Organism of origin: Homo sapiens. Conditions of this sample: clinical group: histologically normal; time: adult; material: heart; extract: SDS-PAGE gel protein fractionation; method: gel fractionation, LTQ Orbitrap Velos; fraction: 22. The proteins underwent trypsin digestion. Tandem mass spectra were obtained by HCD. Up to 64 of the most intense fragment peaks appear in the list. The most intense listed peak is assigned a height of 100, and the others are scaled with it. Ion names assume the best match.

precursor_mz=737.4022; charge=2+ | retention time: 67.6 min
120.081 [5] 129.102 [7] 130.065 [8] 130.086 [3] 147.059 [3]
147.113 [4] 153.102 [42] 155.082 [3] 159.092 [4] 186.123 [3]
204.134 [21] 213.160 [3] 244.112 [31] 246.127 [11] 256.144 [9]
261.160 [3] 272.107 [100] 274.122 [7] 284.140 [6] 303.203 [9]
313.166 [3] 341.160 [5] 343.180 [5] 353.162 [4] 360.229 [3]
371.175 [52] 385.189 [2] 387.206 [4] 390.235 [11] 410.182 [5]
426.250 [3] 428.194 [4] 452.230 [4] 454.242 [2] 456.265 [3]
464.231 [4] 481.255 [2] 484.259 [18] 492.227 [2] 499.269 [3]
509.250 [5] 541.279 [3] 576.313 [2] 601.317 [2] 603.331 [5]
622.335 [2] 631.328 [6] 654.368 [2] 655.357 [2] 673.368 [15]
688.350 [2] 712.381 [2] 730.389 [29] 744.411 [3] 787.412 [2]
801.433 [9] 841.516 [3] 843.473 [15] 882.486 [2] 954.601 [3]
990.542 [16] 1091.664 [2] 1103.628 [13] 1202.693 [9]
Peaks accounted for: 147.113 -> y1+, 204.134 -> y2+, 303.203 -> y3+, 390.235 -> y4+, 576.313 -> y5+, 673.368 -> y6+, 730.389 -> y7+, 843.473 -> y8+, 990.542 -> y9+, 1103.628 -> y10+, 1202.693 -> y11+, 272.107 -> b2+, 371.175 -> b3+, 484.259 -> b4+, 631.328 -> b5+, 744.411 -> b6+, 801.433 -> b7+, 129.102 -> y1-H2O+, 130.086 -> y1-NH3+, 186.123 -> y2-H2O+, 655.357 -> y6-H2O+, 712.381 -> y7-H2O+, 353.162 -> b3-H2O+, 244.112 -> a2+, 343.180 -> a3+, 456.265 -> a4+, 603.331 -> a5+, 155.082 -> internal GP, 213.160 -> internal VL, 256.144 -> internal PW-CO, 261.160 -> internal LF, 284.140 -> internal PW, 341.160 -> internal GPW, 360.229 -> internal VLF, 428.194 -> internal GPWS, 454.242 -> internal LGPW, 120.081 -> immonium F, 159.092 -> immonium W
Best candidate: [+43.0058]-PMVLFLGPWSVGK 0.99
Mods: carbamylation on the N-terminus
Chemical formula: C71H108N16O16S
Backbone bonds with an ion: 11 of 12
Source protein: Sarcalumenin (SRL, Q86TD4)
Residues: 94-106
Taxon: Homo sapiens
Order not fixed by the main ion series: P1-M2